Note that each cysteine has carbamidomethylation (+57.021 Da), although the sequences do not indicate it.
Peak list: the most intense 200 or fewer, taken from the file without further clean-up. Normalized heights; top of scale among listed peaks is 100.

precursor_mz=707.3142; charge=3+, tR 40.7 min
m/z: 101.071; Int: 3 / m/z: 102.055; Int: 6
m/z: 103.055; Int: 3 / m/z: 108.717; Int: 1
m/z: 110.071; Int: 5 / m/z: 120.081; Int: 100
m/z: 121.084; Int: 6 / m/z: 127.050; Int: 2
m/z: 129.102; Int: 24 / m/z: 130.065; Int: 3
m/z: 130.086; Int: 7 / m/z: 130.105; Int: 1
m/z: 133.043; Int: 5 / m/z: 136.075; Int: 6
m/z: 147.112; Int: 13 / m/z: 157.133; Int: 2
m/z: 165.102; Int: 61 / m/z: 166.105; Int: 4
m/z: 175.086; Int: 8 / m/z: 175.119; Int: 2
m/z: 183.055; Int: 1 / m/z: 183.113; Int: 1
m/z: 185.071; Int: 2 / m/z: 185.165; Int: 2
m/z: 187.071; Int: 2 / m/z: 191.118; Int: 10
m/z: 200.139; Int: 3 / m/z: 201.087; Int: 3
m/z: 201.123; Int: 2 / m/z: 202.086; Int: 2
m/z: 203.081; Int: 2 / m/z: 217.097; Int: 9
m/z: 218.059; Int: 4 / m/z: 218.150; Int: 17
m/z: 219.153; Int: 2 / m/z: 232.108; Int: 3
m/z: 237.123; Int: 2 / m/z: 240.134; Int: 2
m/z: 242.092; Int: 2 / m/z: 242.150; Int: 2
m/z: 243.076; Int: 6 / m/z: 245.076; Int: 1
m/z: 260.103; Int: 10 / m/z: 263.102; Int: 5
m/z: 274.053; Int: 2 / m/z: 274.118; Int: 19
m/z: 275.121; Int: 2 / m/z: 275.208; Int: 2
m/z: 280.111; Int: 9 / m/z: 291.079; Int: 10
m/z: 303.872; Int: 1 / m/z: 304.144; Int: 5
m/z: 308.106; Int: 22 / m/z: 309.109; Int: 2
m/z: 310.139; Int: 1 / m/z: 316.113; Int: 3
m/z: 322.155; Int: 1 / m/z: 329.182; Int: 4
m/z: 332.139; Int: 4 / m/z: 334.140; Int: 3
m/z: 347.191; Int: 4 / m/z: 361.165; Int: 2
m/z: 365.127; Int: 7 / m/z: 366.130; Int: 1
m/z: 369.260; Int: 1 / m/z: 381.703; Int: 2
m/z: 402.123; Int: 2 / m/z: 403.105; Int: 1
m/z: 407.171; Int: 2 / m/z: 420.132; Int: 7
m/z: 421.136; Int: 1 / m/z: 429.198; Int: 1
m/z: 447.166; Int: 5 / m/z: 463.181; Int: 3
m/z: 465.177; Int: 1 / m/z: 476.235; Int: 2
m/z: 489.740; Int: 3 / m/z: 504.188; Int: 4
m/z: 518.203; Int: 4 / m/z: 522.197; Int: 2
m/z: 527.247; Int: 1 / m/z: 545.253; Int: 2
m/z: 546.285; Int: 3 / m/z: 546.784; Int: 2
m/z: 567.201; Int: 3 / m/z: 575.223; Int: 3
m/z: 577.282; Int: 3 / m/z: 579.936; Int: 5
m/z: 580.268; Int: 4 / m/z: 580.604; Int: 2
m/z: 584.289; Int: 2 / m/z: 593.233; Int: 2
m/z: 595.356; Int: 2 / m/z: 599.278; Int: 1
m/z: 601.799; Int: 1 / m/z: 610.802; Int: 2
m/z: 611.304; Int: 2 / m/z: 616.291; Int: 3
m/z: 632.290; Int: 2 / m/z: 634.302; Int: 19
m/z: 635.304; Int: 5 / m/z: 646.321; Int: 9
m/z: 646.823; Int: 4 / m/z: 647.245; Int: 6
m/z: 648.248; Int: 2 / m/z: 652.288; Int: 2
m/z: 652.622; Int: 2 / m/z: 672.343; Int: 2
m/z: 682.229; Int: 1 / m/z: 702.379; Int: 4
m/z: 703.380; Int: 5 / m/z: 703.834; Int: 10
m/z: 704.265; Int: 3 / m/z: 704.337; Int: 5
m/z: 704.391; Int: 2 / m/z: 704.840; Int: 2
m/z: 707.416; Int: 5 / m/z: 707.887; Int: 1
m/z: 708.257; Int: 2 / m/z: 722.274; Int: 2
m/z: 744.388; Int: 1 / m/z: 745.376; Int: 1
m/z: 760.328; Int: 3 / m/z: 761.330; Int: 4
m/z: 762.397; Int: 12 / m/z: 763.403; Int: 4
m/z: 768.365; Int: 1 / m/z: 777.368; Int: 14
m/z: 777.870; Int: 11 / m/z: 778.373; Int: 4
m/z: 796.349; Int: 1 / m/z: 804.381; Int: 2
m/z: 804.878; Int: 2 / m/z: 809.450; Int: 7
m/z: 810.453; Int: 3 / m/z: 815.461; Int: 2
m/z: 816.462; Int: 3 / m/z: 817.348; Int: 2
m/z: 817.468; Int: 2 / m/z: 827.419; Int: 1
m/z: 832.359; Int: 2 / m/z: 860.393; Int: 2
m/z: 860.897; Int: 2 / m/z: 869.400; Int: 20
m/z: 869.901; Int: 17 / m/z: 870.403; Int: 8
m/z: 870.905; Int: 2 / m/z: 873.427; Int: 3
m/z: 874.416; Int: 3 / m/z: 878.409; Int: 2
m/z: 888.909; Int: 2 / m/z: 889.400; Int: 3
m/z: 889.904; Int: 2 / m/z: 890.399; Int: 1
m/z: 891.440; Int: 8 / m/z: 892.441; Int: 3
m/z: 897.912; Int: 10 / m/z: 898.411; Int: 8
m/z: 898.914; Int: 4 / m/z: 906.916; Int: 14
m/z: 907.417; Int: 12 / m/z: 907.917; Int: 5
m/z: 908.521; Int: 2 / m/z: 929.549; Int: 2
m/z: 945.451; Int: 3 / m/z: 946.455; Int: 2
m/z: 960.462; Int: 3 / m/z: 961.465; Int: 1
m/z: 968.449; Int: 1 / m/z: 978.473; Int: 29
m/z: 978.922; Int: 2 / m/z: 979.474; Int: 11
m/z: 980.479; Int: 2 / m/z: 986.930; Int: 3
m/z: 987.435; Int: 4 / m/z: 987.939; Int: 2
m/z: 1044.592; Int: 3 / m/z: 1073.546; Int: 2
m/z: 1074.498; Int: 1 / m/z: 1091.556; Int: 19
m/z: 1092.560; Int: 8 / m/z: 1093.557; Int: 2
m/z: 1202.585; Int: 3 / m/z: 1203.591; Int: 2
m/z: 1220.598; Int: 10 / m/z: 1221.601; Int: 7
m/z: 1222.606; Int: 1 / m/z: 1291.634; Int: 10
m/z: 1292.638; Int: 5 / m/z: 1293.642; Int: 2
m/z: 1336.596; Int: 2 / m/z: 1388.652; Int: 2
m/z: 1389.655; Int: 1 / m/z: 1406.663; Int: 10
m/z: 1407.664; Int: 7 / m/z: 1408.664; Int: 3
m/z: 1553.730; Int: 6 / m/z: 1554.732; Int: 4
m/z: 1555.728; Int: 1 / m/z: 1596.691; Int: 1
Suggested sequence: FCGW(+15.99)FDAELSEKGTEEAK
ID confidence: good
Calculated mass: 2118.9204 Da
Error: +0.2 ppm
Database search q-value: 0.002
Protein: Phosphoglycerate mutase 2 (PGAM2, P15259)
Protein positions: 22-39
Taxon: Homo sapiens
Order not shown by the fragments: none
Peaks accounted for:
* 102.055 = imm. E
* 120.081 = imm. F
* 121.084 = imm. F isotope
* 129.102 = y1-H2O
* 130.086 = y1-NH3
* 130.105 = y1-H2O isotope
* 133.043 = imm. C(cam)
* 147.112 = y1
* 187.071 = DA internal
* 200.139 = y2-H2O
* 201.087 = AE internal
* 201.123 = y2-NH3
* 218.059 = CG internal
* 218.150 = y2
* 219.153 = y2 isotope
* 232.108 = GW(+15.99)-CO internal
* 260.103 = GW(+15.99) internal
* 263.102 = FD internal
* 280.111 = a2
* 308.106 = b2
* 309.109 = b2 isotope
* 316.113 = DAE internal
* 329.182 = y3-H2O
* 334.140 = FDA internal
* 347.191 = y3
* 365.127 = b3
* 366.130 = b3 isotope
* 381.703 = y7++
* 407.171 = GW(+15.99)F internal
* 420.132 = CGW(+15.99) internal
* 421.136 = CGW(+15.99) internal isotope
* 429.198 = DAEL internal
* 463.181 = FDAE internal
* 465.177 = W(+15.99)FD internal
* 476.235 = y4
* 489.740 = y9++
* 522.197 = GW(+15.99)FD internal
* 546.285 = y10++
* 546.784 = y10++ isotope
* 567.201 = b4
* 577.282 = y5
* 601.799 = y11-H2O++
* 610.802 = y11++
* 611.304 = y11++ isotope
* 616.291 = y6-H2O
* 634.302 = y6
* 635.304 = y6 isotope
* 646.321 = y12++
* 646.823 = y12++ isotope
* 703.834 = y13++
* 704.337 = y13++ isotope
* 704.840 = y13++ 2nd isotope
* 744.388 = y7-H2O
* 745.376 = y7-NH3
* 762.397 = y7
* 763.403 = y7 isotope
* 768.365 = y14-H2O++
* 777.368 = y14++
* 777.870 = y14++ isotope
* 778.373 = y14++ 2nd isotope
* 869.400 = y15-H2O++
* 869.901 = y15-H2O++ isotope
* 870.403 = y15-H2O++ 2nd isotope
* 870.905 = y15-H2O++ 3rd isotope
* 873.427 = y8-H2O
* 874.416 = y8-NH3
* 878.409 = y15++
* 891.440 = y8
* 892.441 = y8 isotope
* 897.912 = y16-H2O++
* 898.411 = y16-H2O++ isotope
* 898.914 = y16-H2O++ 2nd isotope
* 906.916 = y16++
* 907.417 = y16++ isotope
* 907.917 = y16++ 2nd isotope
* 960.462 = y9-H2O
* 961.465 = y9-H2O isotope
* 978.473 = y9
* 979.474 = y9 isotope
* 980.479 = y9 2nd isotope
* 986.930 = y17++
* 987.435 = y17++ isotope
* 987.939 = y17++ 2nd isotope
* 1073.546 = y10-H2O
* 1091.556 = y10
* 1092.560 = y10 isotope
* 1093.557 = y10 2nd isotope
* 1202.585 = y11-H2O
* 1203.591 = y11-H2O isotope
* 1220.598 = y11
* 1221.601 = y11 isotope
* 1222.606 = y11 2nd isotope
* 1291.634 = y12
* 1292.638 = y12 isotope
* 1293.642 = y12 2nd isotope
* 1388.652 = y13-H2O
* 1389.655 = y13-H2O isotope
* 1406.663 = y13
* 1407.664 = y13 isotope
* 1408.664 = y13 2nd isotope
* 1553.730 = y14
* 1554.732 = y14 isotope
* 1555.728 = y14 2nd isotope

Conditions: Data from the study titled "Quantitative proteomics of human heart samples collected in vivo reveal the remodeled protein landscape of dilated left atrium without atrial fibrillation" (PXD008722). The sample originates from Homo sapiens. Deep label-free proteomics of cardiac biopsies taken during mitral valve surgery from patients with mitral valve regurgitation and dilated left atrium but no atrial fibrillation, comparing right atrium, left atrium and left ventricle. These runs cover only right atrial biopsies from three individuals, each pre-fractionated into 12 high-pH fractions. Sample conditions: material: right atrium biopsy; clinical group: mitral valve regurgitation; fraction: 2. Proteins were subjected to digestion with trypsin. Acquisition details: instrument Q Exactive, fragmentation HCD.